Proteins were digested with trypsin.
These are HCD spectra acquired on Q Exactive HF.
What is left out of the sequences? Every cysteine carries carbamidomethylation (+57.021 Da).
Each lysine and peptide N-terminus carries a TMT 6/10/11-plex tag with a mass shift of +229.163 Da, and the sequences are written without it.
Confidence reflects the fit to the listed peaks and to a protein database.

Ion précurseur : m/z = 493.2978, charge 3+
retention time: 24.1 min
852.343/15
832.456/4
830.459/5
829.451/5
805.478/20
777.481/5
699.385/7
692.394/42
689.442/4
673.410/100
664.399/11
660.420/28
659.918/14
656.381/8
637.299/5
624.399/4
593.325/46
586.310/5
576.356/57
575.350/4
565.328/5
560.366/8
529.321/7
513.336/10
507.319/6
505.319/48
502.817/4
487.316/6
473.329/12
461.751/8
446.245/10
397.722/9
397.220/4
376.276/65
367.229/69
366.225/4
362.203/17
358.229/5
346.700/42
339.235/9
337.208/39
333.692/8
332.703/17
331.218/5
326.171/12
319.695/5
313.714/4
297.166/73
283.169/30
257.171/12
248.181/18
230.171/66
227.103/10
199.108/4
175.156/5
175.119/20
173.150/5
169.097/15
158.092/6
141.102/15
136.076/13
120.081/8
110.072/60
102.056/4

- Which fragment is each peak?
  102.056 E immonium | 110.072 H immonium | 141.102 PA-CO internal | 169.097 PA internal | 199.108 PE-CO internal | 227.103 PE internal | 230.171 tag ion | 297.166 b3++ | 326.171 PEV internal | 337.208 y4++ | 339.235 a1 | 346.700 b4++ | 367.229 b1 | 376.276 y1 | 505.319 y2 | 565.328 a3 | 576.356 y3 | 593.325 b3 | 656.381 y4-NH3 | 664.399 a4 | 673.410 y4 | 692.394 b4 | 777.481 a5 | 805.478 b5

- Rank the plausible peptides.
  HPEVLPAEK
How sure: 99%

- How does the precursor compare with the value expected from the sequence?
  The expected m/z is 493.2975, making the error +0.6 ppm.

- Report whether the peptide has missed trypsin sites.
  Missed cleavages: none.

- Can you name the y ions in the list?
  y1, y2, y3 and y4.